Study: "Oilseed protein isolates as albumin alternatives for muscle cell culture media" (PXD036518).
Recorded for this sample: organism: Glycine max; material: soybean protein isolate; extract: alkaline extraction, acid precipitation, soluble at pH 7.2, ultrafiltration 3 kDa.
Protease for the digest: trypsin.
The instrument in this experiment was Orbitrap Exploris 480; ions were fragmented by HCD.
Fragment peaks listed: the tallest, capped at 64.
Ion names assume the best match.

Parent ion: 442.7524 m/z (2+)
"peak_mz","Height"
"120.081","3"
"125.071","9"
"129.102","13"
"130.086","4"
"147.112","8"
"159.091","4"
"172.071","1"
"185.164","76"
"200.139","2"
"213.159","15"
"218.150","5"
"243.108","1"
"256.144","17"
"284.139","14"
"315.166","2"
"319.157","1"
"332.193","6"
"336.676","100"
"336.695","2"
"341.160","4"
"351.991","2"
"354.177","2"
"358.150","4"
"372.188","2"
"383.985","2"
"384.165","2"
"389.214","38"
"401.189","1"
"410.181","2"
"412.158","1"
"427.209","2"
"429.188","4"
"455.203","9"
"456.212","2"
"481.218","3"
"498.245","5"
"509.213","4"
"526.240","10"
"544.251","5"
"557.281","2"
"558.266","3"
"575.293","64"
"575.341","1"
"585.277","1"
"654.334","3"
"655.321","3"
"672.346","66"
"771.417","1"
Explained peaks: 147.11 is y1, 218.15 is y2, 332.19 is y3, 389.21 is y4, 575.29 is y5, 672.35 is y6, 336.68 is y6^2, 771.42 is y7, 213.16 is b2, 129.10 is y1-H2O, 130.09 is y1-NH3, 200.14 is y2-H2O, 315.17 is y3-NH3, 372.19 is y4-NH3, 558.27 is y5-NH3, 655.32 is y6-NH3, 185.16 is a2, 172.07 is int GN, 243.11 is int GNA, 256.14 is int PW-CO, 284.14 is int PW, 341.16 is int PWG, 358.15 is int WGN, 429.19 is int WGNA, 455.20 is int PWGN, 526.24 is int PWGNA, 159.09 is immonium W
Plausible peptides:
* LVPWGNAK, 0.99
Elemental formula: C42H65N11O10
Residues whose order the peaks leave open: none